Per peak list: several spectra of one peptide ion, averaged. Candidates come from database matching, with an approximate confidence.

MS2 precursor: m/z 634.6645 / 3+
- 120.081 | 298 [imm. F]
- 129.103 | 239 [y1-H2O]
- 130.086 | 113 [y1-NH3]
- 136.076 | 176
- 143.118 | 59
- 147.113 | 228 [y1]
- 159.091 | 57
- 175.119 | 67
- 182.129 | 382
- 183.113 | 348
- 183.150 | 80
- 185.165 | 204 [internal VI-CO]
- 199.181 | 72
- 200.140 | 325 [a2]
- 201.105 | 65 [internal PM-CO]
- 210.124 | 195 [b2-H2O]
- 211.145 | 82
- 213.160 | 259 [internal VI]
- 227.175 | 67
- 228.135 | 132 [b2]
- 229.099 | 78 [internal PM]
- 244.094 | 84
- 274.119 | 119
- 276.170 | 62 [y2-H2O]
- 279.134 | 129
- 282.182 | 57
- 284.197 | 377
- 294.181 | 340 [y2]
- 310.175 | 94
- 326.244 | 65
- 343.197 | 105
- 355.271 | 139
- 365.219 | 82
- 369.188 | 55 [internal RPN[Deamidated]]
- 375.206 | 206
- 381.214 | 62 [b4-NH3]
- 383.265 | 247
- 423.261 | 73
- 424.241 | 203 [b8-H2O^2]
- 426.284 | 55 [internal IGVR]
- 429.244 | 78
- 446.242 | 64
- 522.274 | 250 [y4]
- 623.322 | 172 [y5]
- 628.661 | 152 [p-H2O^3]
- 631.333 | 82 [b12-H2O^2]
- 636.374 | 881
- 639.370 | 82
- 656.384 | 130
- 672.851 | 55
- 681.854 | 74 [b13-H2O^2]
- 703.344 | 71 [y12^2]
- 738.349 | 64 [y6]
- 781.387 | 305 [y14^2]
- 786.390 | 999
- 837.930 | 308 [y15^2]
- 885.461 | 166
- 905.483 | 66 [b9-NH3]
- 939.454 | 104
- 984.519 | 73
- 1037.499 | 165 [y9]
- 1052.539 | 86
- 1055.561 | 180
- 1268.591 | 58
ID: QVIGVRPN[Deamidated]GLEDTPMFK (0.99)
Molecular formula: C84H136N22O26S; Share of listed intensity explained: 43%; Bonds covered: 9 of 16; Order not fixed by the main ion series: Q1-V2, G4-V5, R6-N8, G9-E11, P14-M15

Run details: Source organism: Escherichia coli. Fragmentation was carried out by HCD.